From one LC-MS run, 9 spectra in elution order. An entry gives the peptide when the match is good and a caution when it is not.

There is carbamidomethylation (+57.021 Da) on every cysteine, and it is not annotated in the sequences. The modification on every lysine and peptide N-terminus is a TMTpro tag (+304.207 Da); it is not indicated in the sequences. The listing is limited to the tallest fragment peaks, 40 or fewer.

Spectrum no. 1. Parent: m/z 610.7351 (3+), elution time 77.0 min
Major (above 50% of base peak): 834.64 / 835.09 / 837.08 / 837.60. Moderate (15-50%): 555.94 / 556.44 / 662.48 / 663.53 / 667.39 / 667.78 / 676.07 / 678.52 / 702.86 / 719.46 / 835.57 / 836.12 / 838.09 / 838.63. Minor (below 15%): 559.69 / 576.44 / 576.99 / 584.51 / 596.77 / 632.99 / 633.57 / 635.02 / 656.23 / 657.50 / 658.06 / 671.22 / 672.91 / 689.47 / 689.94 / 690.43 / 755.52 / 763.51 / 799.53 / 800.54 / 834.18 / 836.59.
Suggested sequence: FLLKGPNK via the M+1 peak (confidence 99%)
Identified fragments: 555.94 b4++; 576.44 y5++; 584.51 b5++; 632.99 y6++ or b6++; 662.48 y3+; 678.52 b3+; 689.47 y7++; 719.46 y4+

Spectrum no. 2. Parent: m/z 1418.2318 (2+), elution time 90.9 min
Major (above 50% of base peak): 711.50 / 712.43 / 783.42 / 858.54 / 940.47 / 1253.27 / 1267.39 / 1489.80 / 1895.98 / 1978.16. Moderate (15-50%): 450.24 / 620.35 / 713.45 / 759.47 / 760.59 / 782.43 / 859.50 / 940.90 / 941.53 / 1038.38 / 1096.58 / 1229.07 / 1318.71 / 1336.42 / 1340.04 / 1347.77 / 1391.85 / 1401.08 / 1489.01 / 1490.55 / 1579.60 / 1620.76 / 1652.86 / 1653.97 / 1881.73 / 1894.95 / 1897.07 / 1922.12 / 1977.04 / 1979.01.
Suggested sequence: GQGVLVGNWTGDYQ(deam)DGTAPYK (confidence 55%)
Identified fragments: 711.50 y3+; 759.47 b5+; 782.43 y4+; 858.54 b6+; 859.50 b6+ M+1; 940.47 y6+; 1347.77 y9+; 1620.76 y12+; 1895.98 b15+; 1897.07 b15+ M+1

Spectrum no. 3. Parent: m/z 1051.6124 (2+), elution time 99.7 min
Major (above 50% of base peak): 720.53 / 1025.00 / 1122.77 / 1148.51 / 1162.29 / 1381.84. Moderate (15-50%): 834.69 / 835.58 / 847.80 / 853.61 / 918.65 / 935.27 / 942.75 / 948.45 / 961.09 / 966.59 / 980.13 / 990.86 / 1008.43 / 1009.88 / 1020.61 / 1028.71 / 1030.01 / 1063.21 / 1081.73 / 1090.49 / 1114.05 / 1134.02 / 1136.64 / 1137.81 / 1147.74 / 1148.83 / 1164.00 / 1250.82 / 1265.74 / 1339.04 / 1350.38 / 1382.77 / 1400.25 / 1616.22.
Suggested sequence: SFSNIISTLNPTAK via the M+1 peak (confidence 50%) or SFSNIISTLN(deam)PTAK (confidence 20%)
Identified fragments for the leading candidate: 720.53 y4+; 834.69 y5+; 853.61 b5+; 966.59 b6+; 1136.64 b8-H2O+; 1137.81 b8-H2O+ M+1; 1250.82 b9-NH3+; 1381.84 b10+; 1382.77 b10+ M+1

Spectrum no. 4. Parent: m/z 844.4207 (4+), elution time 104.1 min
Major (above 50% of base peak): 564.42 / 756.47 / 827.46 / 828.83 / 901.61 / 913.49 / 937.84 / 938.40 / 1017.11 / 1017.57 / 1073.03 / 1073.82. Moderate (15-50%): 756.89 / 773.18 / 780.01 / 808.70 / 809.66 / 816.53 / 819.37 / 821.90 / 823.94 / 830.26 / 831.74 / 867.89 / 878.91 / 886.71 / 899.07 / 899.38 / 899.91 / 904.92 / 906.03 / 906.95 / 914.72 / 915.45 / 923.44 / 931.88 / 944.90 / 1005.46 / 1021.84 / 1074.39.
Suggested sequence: no peptide assigned

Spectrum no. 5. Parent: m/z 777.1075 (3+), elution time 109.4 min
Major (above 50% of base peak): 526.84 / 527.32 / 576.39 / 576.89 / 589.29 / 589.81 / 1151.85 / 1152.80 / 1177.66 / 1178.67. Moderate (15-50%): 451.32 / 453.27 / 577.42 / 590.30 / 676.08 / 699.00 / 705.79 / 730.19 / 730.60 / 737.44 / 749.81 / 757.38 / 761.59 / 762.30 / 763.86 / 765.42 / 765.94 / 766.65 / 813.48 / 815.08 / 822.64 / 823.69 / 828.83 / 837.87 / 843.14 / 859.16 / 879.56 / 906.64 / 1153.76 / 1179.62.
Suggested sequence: VQFLLFVPSNPNCGK via the M+1 peak (confidence 60%)
Identified fragments: 451.32 y1+; 576.39 b7++; 589.29 y8++; 879.56 y5+; 1151.85 b7+; 1177.66 y8+

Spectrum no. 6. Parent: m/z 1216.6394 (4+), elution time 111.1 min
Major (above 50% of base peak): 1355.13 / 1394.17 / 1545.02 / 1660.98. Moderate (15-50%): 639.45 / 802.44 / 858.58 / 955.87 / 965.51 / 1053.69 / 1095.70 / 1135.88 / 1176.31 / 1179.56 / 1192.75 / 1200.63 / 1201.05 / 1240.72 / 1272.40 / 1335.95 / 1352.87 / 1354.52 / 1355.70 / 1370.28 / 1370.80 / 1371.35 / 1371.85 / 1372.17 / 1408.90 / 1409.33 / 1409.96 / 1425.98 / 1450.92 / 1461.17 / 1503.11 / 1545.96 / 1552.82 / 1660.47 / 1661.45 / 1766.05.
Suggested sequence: GQGVLVGNWTGDYQDGTAPYKWTGSAPILQQYYSTK via the M+1 peak (confidence 45%) or GQGVLVGN(deam)WTGDYQDGTAPYKWTGSAPILQQYYSTK (confidence 10%)
Identified fragments for the leading candidate: 639.45 y3+; 802.44 y4+; 858.58 b6+; 965.51 y5+; 1053.69 b18-H2O++; 1192.75 b20++; 1335.95 y30+++; 1370.28 y18++; 1408.90 b21++; 1545.02 y10+; 1545.96 y10+ M+1

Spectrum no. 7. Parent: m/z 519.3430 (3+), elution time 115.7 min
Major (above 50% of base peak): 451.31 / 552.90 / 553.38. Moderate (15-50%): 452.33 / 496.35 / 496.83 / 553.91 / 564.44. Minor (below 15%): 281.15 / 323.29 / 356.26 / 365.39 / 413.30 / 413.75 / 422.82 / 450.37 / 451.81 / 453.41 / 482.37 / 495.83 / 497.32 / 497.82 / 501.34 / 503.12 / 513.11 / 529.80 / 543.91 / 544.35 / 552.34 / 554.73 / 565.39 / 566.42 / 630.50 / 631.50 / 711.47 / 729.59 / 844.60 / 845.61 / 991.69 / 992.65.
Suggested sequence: VLLVDFLK via the M+1 peak (confidence 99%)
Identified fragments: 365.39 b4++; 422.82 b5++; 451.31 y1+; 496.35 b6++; 543.91 b7-H2O++; 552.90 b7++; 564.44 y2+; 565.39 y2+ M+1; 630.50 b3+; 631.50 b3+ M+1; 729.59 b4+; 844.60 b5+; 845.61 b5+ M+1; 991.69 b6+; 992.65 b6+ M+1

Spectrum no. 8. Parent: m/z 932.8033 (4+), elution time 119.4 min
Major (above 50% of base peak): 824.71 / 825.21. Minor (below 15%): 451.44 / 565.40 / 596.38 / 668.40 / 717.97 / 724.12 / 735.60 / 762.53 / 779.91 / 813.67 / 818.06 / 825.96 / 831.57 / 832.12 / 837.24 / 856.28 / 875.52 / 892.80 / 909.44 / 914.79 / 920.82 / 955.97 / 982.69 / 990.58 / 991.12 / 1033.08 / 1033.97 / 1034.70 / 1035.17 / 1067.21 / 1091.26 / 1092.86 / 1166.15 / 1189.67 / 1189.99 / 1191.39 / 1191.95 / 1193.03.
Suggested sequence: KTAALQNVNISGSFELQLYTGKK via the M+1 peak (confidence 35%)
Identified fragments: 451.44 y1+; 831.57 b10++

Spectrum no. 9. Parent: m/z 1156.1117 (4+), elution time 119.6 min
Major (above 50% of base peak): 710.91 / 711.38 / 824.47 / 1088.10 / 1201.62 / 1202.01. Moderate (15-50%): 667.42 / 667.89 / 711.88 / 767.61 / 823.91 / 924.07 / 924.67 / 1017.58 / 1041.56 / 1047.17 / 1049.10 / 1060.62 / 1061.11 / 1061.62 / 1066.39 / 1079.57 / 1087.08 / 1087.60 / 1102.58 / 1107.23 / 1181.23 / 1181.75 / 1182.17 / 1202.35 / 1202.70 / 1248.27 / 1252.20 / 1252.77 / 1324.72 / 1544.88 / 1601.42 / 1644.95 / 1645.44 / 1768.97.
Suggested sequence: N(deam)IEFFGGDPSSVTIFGESAGAISVSSLILSPMAEGLFHK (confidence 30%) or NIEFFGGDPSSVTIFGESAGAISVSSLILSPMAEGLFHK via the M+1 peak (confidence 25%)
Identified fragments for the leading candidate: 667.42 y9++; 710.91 y10++; 767.61 y11++; 823.91 y12++; 924.07 y14++; 1060.62 y17++; 1181.23 y20++; 1324.72 y23++; 1544.88 b28++; 1601.42 b29++; 1644.95 b30++

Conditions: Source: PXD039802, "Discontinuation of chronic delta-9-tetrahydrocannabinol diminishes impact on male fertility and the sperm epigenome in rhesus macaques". Source organism: Macaca mulatta. Adult male rhesus macaques consumed daily THC edibles with stepwise dose increases, then stopped THC; each animal served as its own control. Seminal fluid was sampled before THC, at moderate and heavy THC doses, and after discontinuation, and compared by TMT quantitative proteomics. Sample details: run type: fraction series; material: seminal fluid; mixed conditions: pre-THC, moderate THC, heavy THC and post-discontinuation samples plus pooled reference. The proteins were cleaved with trypsin. The measurements were made on Orbitrap Fusion. MS2 resolution: low (0.5 m/z tolerance).